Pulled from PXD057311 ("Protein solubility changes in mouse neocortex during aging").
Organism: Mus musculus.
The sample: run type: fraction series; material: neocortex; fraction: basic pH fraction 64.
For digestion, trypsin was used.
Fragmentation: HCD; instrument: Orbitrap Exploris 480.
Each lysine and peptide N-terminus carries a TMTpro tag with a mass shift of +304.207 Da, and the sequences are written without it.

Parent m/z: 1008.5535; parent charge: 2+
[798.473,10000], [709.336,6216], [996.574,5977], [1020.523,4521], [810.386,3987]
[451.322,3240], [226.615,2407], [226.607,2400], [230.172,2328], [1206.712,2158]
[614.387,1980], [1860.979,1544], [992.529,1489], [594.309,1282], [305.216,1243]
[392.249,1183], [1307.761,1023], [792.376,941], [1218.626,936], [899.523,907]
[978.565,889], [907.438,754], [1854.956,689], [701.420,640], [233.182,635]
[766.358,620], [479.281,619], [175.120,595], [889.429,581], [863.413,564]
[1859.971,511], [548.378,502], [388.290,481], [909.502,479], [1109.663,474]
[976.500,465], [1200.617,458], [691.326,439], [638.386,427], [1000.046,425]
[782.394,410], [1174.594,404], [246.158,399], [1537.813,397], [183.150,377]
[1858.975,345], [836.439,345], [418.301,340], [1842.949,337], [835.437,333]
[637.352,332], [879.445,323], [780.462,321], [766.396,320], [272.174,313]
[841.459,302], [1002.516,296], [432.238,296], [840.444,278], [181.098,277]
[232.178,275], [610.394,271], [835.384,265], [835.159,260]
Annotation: y1 451.322 | y2 614.387 | y3 701.420 | y4 798.473 | y5 899.523 | y6 996.574 | y7 1109.663 | y8 1206.712 | y9 1307.761 | y11 1537.813 | b1 392.249 | b2 479.281 | b3 594.309 | b4 709.336 | b5 810.386 | b6 907.438 | b7 1020.523 | b9 1218.626 | y4-H2O 780.462 | y6-H2O 978.565 | b4-H2O 691.326 | b5-H2O 792.376 | b6-H2O 889.429 | b7-H2O 1002.516 | b9-H2O 1200.617 | a5 782.394 | a6 879.445 | a7 992.529 | whole tag 305.216
Ranked matches:
#1 SSDDTPLPTPSYK	99%
Share of listed intensity explained: 72%
Backbone bonds with an ion: 12 of 12
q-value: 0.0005
Precursor neutral mass: 2015.092 Da